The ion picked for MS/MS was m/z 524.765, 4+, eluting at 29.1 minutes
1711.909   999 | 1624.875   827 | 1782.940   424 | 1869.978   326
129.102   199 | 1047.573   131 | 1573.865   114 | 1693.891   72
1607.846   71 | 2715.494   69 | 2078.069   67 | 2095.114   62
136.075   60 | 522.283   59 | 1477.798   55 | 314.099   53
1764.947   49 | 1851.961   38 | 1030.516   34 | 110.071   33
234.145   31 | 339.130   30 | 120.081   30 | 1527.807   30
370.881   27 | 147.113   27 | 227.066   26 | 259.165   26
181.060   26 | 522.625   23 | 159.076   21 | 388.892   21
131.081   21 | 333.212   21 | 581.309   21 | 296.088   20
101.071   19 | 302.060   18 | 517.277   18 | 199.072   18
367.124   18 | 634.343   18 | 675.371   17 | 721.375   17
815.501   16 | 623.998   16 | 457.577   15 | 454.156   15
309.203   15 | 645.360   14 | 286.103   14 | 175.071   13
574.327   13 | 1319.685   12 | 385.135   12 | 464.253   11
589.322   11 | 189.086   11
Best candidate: (pyro)-QDSASPIRNTHRGQVRGSF
Assignment confidence: 90%
Also possible: none
Modifications: cyclisation to pyroglutamate on the N-terminus
Elemental formula: C87H138N32O29
Cleavages seen: 5 of 18
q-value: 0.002
Protein match: Pyrethroid hydrolase Ces2a (Ces2a, Q8QZR3)
Location: 27-45
Protein's organism: Mus musculus
Residues the ladder does not order: Q1-D2, P6-T10, H11-F19
Peak annotations: 1711.909 [y15+], 1624.875 [y14+], 1782.940 [y16+], 1869.978 [y17+], 1693.891 [y15-H2O+], 1607.846 [y14-NH3+], 522.283 [y9++], 314.099 [b3+], 1764.947 [y16-H2O+], 1851.961 [y17-H2O+], 110.071 [immonium H], 120.081 [immonium F], 227.066 [b2+], 159.076 [SA internal], 131.081 [SA-CO internal], 296.088 [b3-H2O+], 101.071 [immonium Q], 199.072 [a2+], 367.124 [b4-H2O+], 623.998 [y17+++], 454.156 [b5-H2O+], 286.103 [a3+], 385.135 [b4+]

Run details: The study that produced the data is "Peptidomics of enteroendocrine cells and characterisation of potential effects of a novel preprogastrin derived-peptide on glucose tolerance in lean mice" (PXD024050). Species: Mus musculus. Note that the peptides were measured with no protease digestion. These spectra were measured on Q Exactive.